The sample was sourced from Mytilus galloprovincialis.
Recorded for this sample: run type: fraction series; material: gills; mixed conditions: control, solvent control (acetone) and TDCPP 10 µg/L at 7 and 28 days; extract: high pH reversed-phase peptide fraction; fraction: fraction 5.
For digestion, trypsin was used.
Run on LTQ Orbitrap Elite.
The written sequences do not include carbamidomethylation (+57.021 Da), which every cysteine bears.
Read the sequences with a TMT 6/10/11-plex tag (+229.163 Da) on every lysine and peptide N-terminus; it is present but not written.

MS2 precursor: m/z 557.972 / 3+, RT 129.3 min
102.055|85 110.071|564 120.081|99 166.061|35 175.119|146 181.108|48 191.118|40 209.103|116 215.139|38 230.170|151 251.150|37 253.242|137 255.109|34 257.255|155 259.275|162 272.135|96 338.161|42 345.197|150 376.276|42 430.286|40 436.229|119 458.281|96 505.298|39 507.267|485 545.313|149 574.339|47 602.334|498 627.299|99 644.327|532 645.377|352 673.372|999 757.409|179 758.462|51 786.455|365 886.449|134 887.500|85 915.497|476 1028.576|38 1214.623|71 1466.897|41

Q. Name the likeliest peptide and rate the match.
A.
1) DLSGALEIHAFNR, probability 0.99

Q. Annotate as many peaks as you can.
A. 102.055 imm E | 110.071 imm H | 120.081 imm F | 175.119 y1 | 181.108 internal HA-CO | 209.103 internal HA | 230.170 whole tag | 251.150 internal IH | 272.135 y2-NH3 | 345.197 b1 | 430.286 a2 | 436.229 y3 | 458.281 b2 | 507.267 y4 | 545.313 b3 | 574.339 a4 | 602.334 b4 | 627.299 y5-NH3 | 644.327 y5 | 645.377 a5 | 673.372 b5 | 757.409 y6 | 758.462 a6 | 786.455 b6 | 886.449 y7 | 887.500 a7 | 915.497 b7 | 1028.576 b8 | 1214.623 y11

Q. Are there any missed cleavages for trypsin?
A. Count: 0.

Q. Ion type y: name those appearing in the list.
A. y1, y3, y4, y5, y6, y7 and y11.

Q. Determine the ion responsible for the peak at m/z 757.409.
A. m/z 757.409 is assigned as y6, that is, the last 6 residues (IHAFNR), charge 1+.